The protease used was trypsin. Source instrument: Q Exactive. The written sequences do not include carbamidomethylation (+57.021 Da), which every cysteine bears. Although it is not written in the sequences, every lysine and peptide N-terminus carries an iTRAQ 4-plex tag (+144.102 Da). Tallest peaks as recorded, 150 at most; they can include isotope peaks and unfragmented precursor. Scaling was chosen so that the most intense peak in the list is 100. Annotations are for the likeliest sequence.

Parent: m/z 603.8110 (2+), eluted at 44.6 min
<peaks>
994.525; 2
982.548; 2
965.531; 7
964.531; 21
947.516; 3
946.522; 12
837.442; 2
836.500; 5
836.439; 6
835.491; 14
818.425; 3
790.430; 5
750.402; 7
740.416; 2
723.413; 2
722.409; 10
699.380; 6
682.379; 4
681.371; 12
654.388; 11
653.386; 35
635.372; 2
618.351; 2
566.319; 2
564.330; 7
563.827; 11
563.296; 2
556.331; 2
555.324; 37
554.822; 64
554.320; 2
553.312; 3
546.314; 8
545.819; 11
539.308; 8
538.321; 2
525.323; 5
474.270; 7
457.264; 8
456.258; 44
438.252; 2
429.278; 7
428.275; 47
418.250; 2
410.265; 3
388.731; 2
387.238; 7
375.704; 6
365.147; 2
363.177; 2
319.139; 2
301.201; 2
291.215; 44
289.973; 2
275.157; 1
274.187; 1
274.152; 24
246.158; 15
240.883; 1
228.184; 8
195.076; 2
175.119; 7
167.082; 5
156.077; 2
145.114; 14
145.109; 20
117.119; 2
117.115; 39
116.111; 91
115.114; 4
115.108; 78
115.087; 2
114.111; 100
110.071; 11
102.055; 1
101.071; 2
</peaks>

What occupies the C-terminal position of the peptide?
That is lysine (K).

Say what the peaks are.
- 291.215: y1 +K
- 428.275: y2 +H
- 653.386: y4 +PQ
- 274.152: b1 +E
- 387.238: b2 +L
- 274.187: y1-NH3
- 410.265: y2-H2O
- 538.321: y3-H2O
- 539.308: y3-NH3
- 635.372: y4-H2O
- 722.409: y5-H3PO4
- 835.491: y6-H3PO4
- 418.250: y6-H3PO4(2+)
- 456.258: b3-H3PO4
- 553.312: b4-H3PO4
- 681.371: b5-H3PO4
- 818.425: b6-H3PO4
- 246.158: a1
- 554.822: parent-H3PO4(2+)
- 363.177: int(PQH)
- 101.071: immonium Q
- 102.055: immonium E
- 110.071: immonium H
- 145.109: tag ion
- 114.111: reporter
- 115.108: reporter
- 115.114: reporter
- 116.111: reporter
- 117.115: reporter
- 117.119: reporter
- 275.157: b1 isotope
- 429.278: y2 isotope
- 457.264: b3-H3PO4 isotope
- 554.320: b4-H3PO4 isotope
- 555.324: parent-H3PO4(2+) isotope
- 654.388: y4 isotope
- 682.379: b5-H3PO4 isotope
- 723.413: y5-H3PO4 isotope
- 836.500: y6-H3PO4 isotope

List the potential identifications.
ELS[Phospho]PQHK
Match probability: 0.99
Close rivals: nothing close